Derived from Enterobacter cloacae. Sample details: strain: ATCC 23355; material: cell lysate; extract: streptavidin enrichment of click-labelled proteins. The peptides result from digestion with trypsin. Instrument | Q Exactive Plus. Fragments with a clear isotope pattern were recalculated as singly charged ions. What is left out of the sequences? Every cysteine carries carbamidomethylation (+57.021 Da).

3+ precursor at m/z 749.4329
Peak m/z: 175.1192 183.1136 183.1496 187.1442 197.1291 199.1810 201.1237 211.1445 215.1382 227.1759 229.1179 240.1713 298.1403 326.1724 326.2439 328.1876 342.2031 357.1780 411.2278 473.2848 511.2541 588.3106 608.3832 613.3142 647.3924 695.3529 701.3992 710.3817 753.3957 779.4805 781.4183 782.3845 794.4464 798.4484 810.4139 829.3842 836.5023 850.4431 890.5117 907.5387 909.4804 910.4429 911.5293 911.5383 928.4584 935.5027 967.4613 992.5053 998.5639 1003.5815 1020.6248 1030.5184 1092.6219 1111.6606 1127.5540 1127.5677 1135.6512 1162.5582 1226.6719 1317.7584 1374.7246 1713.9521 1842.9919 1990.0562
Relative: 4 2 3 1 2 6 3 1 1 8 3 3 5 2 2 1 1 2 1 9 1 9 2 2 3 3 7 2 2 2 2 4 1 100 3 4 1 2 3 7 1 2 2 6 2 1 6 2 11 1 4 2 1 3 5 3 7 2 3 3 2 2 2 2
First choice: LIVGPGAK(carb)GAIDLSLPLDANLR
Probability: 0.90
Modifications: carbamylation on K8 | Molecular formula: C100H172N28O30 | Theoretical neutral mass: 2245.2794 Da | Precursor error: -1.1 ppm | Explained intensity: 72% | Backbone bonds with an ion: 15 of 21 | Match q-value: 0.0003 | Measured neutral mass: 2245.277 Da | Order not shown by the fragments: G4-A7, A19-L21
Ion assignments: y7 798.45, y9 998.56, y5 588.31, y4 473.28, b2 227.18, b12 1135.65, y6 701.40, b10 907.54, a2 199.18, y1 175.12, b11 1020.62, y10 1111.66, int(LP-CO) 183.15, int(ID) 229.12, y11 1226.67, b10-NH3 890.51, b14-H2O 1317.76, int(LS) 201.12, b3 326.24, b8 779.48, b7 608.38, y7-NH3 781.42, int(PLD) 326.17, y8 911.53, int(GAID) 357.18, int(LS-H2O) 183.11, int(LP) 211.14, int(IDL) 342.20, int(PLDAN) 511.25, b9 836.50